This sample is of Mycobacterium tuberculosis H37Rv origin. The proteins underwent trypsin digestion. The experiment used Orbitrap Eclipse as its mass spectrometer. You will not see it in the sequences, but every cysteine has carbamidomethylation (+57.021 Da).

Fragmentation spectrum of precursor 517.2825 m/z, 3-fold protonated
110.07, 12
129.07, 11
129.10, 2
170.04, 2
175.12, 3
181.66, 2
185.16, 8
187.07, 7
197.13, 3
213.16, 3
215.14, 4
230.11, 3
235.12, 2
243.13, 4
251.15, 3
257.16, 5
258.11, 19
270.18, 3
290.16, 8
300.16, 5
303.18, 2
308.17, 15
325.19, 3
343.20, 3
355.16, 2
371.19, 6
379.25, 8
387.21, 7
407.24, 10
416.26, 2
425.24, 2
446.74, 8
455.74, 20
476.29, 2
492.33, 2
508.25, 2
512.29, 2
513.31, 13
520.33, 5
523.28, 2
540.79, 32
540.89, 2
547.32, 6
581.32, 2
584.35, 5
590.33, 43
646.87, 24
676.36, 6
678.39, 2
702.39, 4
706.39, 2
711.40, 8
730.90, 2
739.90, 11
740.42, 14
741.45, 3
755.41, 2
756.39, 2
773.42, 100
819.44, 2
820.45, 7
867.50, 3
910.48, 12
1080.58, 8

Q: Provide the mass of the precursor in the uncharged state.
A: Take the m/z, subtract 1.00728, multiply what remains by 3, and you get 1548.826 Da.

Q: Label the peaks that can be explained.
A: y7 at 773.42 | y11++ at 590.33 | y10++ at 540.79 | y12++ at 646.87 | y8++ at 455.74 | b3 at 258.11 | GLH internal at 308.17 | immonium H at 110.07 | y8 at 910.48 | y14++ at 739.90 | b2 at 129.07 | VGLH internal at 407.24 | LV-CO internal at 185.16 | y8-H2O++ at 446.74 | y13++ at 711.40 | y10 at 1080.58 | y7++ at 387.21 | GE internal at 187.07 | y5 at 547.32 | b4 at 371.19 | y6 at 676.36 | GEL internal at 300.16 | EL internal at 243.13 | TI internal at 215.14 | y13-H2O++ at 702.39 | a4 at 343.20 | y1 at 175.12 | TI-H2O internal at 197.13 | a3 at 230.11 | LVG internal at 270.18 | LV internal at 213.16 | LH internal at 251.15 | HP internal at 235.12 | y7-H2O at 755.41 | y7-NH3 at 756.39 | y4 at 476.29 | y9++ at 512.29 | y11-H2O++ at 581.32 | y14-H2O++ at 730.90

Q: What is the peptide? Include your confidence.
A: AGELVGLHPEATISR (confidence 99%)
Probably mixed in: LKNGLNAVGVAPIAGR (3+, m/z 517.31): y3 at 303.18 | y4 at 416.26 | y5 at 513.31 | y6 at 584.35 | b9 at 867.50